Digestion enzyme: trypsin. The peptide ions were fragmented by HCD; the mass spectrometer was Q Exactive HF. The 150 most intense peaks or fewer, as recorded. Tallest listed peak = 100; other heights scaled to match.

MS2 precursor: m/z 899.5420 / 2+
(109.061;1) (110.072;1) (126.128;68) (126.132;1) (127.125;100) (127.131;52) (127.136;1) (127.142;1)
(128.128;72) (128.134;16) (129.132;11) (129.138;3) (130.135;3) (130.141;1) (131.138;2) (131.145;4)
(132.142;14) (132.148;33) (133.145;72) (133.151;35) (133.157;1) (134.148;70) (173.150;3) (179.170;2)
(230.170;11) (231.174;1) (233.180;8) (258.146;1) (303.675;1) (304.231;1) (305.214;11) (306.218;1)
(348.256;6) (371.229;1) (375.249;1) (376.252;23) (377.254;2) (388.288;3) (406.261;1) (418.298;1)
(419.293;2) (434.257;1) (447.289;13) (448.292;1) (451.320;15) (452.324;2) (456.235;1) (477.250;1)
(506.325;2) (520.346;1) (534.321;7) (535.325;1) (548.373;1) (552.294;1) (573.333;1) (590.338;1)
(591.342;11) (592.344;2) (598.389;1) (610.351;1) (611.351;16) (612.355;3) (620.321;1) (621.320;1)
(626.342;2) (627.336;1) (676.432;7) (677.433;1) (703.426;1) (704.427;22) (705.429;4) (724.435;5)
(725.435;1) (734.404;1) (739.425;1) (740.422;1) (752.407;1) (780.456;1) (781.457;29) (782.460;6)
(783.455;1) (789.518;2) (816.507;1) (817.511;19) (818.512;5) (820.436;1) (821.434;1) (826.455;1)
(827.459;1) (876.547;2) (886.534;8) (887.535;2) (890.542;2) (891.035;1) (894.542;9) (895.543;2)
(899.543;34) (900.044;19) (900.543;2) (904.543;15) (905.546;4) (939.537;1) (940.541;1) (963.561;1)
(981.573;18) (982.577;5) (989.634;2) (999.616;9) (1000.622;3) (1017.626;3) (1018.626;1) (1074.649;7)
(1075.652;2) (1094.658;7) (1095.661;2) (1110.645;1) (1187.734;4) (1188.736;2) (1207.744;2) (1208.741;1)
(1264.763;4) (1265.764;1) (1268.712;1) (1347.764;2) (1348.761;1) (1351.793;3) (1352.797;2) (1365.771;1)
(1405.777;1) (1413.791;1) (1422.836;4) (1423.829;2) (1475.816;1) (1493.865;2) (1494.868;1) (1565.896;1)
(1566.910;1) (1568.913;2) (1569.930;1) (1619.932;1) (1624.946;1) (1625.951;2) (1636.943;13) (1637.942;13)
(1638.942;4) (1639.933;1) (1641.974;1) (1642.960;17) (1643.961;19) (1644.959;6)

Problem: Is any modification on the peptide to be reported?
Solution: Yes, the peptide carries a TMTpro tag on the N-terminus, carbamidomethylation on C11 and a TMTpro tag on K12.

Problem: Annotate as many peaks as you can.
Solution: reporter 126.128, reporter 126.132, reporter 127.125, reporter 127.131, reporter 127.136, reporter 128.128, reporter 128.134, reporter 129.132, reporter 129.138, reporter 130.135, reporter 130.141, reporter 131.138, reporter 131.145, reporter 132.142, reporter 132.148, reporter 133.145, reporter 133.151, reporter 133.157, reporter 134.148, int SGL 258.146, tag ion 305.214, tag ion iso1 306.218, a1 348.256, int SGLL 371.229, b1 376.252, b1 iso1 377.254, a2 419.293, b2 447.289, b2 iso1 448.292, y1 451.320, y1 iso1 452.324, a3 506.325, b3 534.321, b3 iso1 535.325, b4-H2O 573.333, b4 591.342, b4 iso1 592.344, y2 611.351, y2 iso1 612.355, a5 676.432, a5 iso1 677.433, b5 704.427, b5 iso1 705.429, y3 724.435, y3 iso1 725.435, y4 781.457, y4 iso1 782.460, a6 789.518, b6 817.511, b6 iso1 818.512, a7 876.547, b7-H2O 886.534, b7-H2O iso1 887.535, precursor-H2O++ 890.542, y5 894.542, y5 iso1 895.543, precursor++ 899.543, precursor++ iso1 900.044, precursor++ iso2 900.543, b7 904.543, b7 iso1 905.546, y6-H2O 963.561, y6 981.573, y6 iso1 982.577, a8 989.634, b8-H2O 999.616, b8-H2O iso1 1000.622, b8 1017.626, b8 iso1 1018.626, b9 1074.649, b9 iso1 1075.652, y7 1094.658, y7 iso1 1095.661, b10 1187.734, b10 iso1 1188.736, y8 1207.744, y8 iso1 1208.741, y9 1264.763, y9 iso1 1265.764, b11 1347.764, b11 iso1 1348.761, y10 1351.793, y10 iso1 1352.797, y11 1422.836, y11 iso1 1423.829

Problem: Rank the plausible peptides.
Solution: (tmtpro)-AASGLLSIGLC(cam)K(tmtpro) (99%)